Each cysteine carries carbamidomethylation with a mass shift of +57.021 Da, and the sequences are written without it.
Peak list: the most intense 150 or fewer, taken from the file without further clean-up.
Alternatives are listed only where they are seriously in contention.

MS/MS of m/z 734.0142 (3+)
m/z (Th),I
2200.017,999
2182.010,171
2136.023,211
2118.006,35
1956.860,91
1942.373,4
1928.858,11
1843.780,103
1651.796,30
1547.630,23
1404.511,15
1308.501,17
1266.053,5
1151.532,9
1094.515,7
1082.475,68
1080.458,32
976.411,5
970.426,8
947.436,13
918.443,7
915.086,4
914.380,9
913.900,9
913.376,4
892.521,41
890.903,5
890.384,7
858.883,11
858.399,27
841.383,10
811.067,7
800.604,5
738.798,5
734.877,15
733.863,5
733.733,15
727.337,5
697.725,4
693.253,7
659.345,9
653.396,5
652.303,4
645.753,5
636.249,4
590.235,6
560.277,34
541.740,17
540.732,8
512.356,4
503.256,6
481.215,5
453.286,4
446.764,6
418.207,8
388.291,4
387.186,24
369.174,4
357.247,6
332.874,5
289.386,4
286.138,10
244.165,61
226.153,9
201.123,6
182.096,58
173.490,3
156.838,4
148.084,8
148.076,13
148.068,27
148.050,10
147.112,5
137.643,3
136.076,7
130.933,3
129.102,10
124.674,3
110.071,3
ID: EVQQPSM(ox)PVEEPAAPAQLPK, carrying a calcium ion in place of two protons (+37.947 Da) at an undetermined site (prob. 0.35) / something unlisted (prob. 0.65)
Measured neutral mass: 2199.021 Da
What each peak is: [(147.112, "y1"), (244.165, "y2"), (357.247, "y3"), (653.396, "y6"), (892.521, "y9"), (446.764, "y9(2+)"), (858.399, "y16(2+)"), (1308.501, "b11"), (1547.630, "b14"), (1843.780, "b17"), (1956.860, "b18"), (129.102, "y1-18"), (226.153, "y2-18"), (1651.796, "y16-64"), (201.123, "a2"), (1928.858, "a18"), (2200.017, "prec")]

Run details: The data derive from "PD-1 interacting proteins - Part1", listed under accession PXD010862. Biological source: Mus musculus. The sample: material: CD4+ effector T cells; extract: Strep-Tactin affinity purification of PD-1 complexes. Enzyme: trypsin. Which instrument? Orbitrap Fusion Lumos. Note that fragments of known charge are reported as if singly charged.